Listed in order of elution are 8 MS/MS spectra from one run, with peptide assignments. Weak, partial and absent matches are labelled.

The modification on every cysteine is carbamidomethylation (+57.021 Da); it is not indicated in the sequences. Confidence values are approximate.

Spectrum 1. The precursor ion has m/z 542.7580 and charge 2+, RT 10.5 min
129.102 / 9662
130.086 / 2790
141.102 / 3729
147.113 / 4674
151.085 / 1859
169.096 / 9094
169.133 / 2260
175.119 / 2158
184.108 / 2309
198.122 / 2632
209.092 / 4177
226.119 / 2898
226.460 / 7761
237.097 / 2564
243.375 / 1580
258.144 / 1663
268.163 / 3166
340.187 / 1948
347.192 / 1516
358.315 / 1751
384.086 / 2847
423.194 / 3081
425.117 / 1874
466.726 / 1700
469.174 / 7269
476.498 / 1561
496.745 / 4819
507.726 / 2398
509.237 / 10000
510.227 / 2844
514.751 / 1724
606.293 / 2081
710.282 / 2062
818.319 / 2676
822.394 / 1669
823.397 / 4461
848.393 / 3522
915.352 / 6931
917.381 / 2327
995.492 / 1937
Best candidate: no reliable match

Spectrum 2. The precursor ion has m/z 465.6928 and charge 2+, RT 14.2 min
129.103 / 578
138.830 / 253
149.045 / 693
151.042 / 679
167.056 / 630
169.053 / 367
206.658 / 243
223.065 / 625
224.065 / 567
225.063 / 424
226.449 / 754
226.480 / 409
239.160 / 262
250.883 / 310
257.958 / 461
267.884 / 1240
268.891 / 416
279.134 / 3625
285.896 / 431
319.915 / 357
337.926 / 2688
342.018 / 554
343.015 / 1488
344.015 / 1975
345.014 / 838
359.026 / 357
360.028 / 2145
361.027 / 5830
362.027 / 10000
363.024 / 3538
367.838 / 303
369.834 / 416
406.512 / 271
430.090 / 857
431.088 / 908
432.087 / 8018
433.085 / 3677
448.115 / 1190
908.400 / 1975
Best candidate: no confident match

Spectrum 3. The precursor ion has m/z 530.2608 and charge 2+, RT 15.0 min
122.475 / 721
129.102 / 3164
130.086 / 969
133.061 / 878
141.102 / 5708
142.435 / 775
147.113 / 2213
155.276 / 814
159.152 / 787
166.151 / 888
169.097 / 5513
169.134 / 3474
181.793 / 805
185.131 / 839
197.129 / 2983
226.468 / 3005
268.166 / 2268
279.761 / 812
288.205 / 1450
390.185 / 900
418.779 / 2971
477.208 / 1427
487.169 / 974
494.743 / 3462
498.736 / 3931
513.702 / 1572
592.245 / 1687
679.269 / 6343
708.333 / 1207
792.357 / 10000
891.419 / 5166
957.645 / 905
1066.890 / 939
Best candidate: unidentified

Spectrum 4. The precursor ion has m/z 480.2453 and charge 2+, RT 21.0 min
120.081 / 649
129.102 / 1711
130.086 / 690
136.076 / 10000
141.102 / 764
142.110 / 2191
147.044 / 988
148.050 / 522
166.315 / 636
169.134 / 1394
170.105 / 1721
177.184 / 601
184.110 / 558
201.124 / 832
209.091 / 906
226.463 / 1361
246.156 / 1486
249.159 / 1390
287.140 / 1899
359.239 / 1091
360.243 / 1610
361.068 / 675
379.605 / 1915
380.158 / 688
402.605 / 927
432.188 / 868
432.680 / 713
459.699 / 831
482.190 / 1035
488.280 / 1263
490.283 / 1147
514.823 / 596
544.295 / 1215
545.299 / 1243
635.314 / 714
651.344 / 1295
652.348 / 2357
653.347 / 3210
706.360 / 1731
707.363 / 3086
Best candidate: none found

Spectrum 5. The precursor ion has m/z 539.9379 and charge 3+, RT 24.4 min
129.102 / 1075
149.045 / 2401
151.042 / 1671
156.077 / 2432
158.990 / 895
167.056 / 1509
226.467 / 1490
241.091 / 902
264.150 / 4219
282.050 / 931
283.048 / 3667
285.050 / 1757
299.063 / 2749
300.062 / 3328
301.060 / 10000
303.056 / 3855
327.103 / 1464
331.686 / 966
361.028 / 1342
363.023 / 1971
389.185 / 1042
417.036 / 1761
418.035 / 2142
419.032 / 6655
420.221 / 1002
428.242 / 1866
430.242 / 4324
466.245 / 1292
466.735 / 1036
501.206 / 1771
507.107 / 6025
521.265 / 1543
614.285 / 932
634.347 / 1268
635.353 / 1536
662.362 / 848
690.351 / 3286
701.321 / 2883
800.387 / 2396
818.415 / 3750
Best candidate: no peptide assigned

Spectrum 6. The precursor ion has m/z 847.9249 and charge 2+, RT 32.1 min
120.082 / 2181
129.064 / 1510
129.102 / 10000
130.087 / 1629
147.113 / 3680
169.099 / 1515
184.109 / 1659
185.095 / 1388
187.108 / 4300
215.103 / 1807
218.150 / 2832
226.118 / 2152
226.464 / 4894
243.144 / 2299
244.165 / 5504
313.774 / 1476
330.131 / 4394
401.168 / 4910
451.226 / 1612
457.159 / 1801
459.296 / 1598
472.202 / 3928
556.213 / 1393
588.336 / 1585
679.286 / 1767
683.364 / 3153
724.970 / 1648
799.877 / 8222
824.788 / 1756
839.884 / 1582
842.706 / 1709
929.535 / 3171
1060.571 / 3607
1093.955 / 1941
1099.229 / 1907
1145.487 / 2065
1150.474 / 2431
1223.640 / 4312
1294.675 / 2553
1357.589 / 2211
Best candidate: DVDAAYMNKVELQAK 95%
Chemical formula: C73H119N19O25S | Backbone bonds with an ion: 10 of 14
Assignments:
y1+	147.113
y2+	218.150
y4+	459.296
y5+	588.336
y8+	929.535
y9+	1060.571
y10+	1223.640
y11+	1294.675
y12++	683.364
b2+	215.103
b3+	330.131
b4+	401.168
b5+	472.202
y1-H2O+	129.102
y1-NH3+	130.087
a2+	187.108
internal NK	243.144

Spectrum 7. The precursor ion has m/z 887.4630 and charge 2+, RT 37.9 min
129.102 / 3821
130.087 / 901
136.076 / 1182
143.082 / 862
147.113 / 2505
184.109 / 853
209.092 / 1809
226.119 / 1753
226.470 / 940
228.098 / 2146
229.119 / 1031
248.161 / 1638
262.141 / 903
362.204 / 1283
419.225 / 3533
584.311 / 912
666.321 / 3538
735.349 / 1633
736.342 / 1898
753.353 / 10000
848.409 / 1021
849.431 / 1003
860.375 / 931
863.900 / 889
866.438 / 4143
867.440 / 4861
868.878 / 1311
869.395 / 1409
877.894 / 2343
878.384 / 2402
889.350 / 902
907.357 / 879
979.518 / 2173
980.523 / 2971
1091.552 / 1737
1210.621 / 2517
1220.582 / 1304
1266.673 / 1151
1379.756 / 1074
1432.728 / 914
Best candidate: DLLSQNADKVDTVIDK 80%
Assignments:
y1+	147.113
y2+	262.141
y13+	1432.728
b2+	229.119
y1-H2O+	129.102
y1-NH3+	130.087

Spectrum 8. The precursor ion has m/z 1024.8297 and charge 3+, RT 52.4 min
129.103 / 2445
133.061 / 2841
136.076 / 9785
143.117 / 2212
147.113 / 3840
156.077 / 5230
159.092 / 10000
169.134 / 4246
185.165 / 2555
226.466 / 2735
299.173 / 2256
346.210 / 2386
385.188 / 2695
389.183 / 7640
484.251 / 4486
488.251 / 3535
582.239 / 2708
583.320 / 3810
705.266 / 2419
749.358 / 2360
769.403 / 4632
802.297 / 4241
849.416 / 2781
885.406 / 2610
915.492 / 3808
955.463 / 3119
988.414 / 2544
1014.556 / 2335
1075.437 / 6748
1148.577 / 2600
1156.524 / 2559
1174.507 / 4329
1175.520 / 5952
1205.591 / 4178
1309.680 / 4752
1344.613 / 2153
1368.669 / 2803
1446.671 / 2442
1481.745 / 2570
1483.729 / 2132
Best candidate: not identified

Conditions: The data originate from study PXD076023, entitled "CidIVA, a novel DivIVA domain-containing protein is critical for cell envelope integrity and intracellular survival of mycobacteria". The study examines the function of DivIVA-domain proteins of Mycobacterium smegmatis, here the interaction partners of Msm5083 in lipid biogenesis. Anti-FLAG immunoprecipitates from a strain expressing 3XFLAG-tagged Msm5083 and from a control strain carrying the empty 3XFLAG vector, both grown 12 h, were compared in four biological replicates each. Experimental condition: organism: Mycobacterium smegmatis; material: cell lysate immunoprecipitate; treatment: anti-FLAG pull-down; time: 12 h growth. Peptides were produced with trypsin as the protease. Peptides were fragmented with HCD and the spectra were recorded on orbitrap.